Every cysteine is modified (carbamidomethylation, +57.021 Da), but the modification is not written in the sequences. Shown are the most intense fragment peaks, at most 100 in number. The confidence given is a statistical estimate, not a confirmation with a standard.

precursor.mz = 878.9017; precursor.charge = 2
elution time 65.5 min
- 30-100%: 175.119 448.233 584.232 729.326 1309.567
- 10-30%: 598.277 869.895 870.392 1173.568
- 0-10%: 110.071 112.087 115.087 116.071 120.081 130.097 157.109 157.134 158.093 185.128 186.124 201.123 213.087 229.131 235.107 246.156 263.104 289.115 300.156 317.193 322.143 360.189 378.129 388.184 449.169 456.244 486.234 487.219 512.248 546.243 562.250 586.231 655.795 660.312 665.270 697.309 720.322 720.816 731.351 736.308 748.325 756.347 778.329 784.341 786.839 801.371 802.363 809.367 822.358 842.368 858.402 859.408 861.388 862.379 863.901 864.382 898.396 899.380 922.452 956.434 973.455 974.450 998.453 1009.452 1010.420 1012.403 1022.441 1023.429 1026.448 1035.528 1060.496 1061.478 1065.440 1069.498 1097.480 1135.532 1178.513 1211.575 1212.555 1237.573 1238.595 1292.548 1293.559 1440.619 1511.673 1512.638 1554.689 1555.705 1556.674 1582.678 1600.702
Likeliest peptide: IADFDLSNQAPDMAAR + a sodium ion in place of a proton (+21.982 Da) (site open)
Confidence: 90%
Peak annotations:
112.087: Imm-R-NH3
120.081: Imm-F
157.109: y1-H2O
157.134: a2
158.093: y1-NH3
175.119: y1
185.128: b2
201.123: int. LS
213.087: int. PD
229.131: y2-NH3
235.107: int. DF-CO
246.156: y2
263.104: int. DF
300.156: b3
317.193: y3
448.233: y4
584.232: b5
655.795: y12²⁺
660.312: y6
720.322: y13-H2O²⁺
720.816: y13-NH3²⁺
729.326: y13²⁺
731.351: y7
778.329: y14-NH3²⁺
784.341: b7
786.839: y14²⁺
822.358: y15²⁺
859.408: y8
869.895: precursor-H2O²⁺
870.392: precursor-NH3²⁺
898.396: b8
956.434: y9-NH3
973.455: y9
998.453: a9
1026.448: b9
1069.498: a10
1097.480: b10
1173.568: y11
1292.548: b12-NH3
1293.559: y12-NH3
1309.567: b12
1440.619: b13
1554.689: a15
1555.705: a15 13C
1582.678: b15

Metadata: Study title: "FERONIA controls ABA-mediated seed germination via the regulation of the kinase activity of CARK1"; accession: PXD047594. Organism(s): Arabidopsis thaliana. Digestion protease: trypsin. The peptide ions were fragmented by HCD; the mass spectrometer was Q Exactive HF.